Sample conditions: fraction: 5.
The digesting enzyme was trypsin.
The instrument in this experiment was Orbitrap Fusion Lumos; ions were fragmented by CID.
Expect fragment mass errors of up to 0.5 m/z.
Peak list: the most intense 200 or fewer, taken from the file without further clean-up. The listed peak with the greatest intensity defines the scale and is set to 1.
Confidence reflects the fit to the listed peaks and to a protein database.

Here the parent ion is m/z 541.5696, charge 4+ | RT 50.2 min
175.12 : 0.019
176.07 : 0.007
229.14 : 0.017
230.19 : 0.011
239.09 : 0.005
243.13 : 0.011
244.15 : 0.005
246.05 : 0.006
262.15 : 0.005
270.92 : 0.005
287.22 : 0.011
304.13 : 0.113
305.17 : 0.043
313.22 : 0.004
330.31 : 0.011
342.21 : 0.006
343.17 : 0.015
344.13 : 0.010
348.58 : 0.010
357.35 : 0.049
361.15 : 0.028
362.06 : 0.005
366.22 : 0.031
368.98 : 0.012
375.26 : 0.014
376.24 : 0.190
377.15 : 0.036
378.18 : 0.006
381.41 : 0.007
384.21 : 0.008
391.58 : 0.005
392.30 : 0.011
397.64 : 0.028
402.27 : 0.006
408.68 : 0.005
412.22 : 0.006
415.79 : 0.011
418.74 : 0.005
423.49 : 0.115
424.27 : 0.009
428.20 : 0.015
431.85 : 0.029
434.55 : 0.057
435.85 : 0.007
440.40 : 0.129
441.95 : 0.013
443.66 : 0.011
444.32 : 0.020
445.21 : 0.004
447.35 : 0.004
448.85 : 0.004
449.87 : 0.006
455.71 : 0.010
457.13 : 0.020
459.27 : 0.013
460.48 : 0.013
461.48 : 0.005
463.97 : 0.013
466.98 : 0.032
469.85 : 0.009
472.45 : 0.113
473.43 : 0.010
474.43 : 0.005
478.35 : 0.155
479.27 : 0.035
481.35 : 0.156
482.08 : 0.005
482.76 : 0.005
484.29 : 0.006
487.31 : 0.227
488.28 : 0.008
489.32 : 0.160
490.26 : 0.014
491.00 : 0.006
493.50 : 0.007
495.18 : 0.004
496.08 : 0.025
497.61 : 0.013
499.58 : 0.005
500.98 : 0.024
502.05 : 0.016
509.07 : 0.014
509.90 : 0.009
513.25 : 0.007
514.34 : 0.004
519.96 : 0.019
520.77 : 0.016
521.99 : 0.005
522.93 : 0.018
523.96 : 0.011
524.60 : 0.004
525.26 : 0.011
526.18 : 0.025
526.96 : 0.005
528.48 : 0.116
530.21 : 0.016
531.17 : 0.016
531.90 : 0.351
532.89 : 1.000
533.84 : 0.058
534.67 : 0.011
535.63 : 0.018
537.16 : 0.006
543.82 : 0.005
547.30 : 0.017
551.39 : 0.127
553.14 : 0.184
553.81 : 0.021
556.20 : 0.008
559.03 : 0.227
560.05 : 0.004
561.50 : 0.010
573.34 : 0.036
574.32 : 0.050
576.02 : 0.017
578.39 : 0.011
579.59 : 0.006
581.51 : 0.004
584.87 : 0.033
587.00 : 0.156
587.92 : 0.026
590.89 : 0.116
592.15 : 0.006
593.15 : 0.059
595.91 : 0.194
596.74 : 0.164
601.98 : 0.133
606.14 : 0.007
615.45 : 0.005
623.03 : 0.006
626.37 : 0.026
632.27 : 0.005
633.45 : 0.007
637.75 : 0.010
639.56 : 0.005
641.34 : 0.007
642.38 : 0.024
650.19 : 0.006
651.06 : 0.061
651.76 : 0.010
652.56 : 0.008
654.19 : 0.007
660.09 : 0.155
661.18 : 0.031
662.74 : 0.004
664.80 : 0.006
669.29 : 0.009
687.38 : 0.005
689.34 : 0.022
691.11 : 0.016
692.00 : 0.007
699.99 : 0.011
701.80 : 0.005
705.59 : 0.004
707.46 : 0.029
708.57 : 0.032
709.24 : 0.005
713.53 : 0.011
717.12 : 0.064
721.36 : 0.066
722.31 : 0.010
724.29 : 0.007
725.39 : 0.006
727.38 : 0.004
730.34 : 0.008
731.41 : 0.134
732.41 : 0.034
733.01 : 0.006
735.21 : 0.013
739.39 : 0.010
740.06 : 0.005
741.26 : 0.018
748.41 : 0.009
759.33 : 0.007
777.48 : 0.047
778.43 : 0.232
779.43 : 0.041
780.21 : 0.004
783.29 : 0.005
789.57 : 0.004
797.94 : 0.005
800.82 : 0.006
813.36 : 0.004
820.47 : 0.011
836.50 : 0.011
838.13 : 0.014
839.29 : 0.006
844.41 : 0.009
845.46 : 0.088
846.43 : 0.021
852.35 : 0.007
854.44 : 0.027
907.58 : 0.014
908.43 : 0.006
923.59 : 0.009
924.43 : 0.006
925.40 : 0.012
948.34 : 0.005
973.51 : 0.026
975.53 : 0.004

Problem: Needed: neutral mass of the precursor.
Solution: Evaluating 4 × (m/z − 1.00728) gives 2162.249 Da.

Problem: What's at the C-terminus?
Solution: K, lysine.

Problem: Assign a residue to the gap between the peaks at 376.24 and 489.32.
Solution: Here the gap is 113.08, a match for leucine or isoleucine (L/I) with its residue mass of 113.08.

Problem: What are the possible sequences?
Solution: {"[TMT6plex]-TIESANQQTDK[TMT6plex]LK[TMT6plex]": "high, 99%"}

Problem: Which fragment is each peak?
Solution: 531.90 y5 2+, 487.31 b7 2+, 595.91 y6 2+, 376.24 y1, 489.32 y2, 481.35 y4 2+, 587.00 y6-H2O 2+, 660.09 y7 2+, 478.35 b7-H2O 2+ or y8 3+, 731.41 b5, 601.98 b9 2+, 440.40 y7 3+, 551.39 b8 2+, 423.49 b6 2+, 845.46 b6, 717.12 y8 2+, 573.34 b3, 377.15 y1 isotope, 732.41 b5 isotope, 973.51 b7, 642.38 b4-H2O, 846.43 b6 isotope, 444.32 b2, 490.26 y2 isotope, 445.21 b2 isotope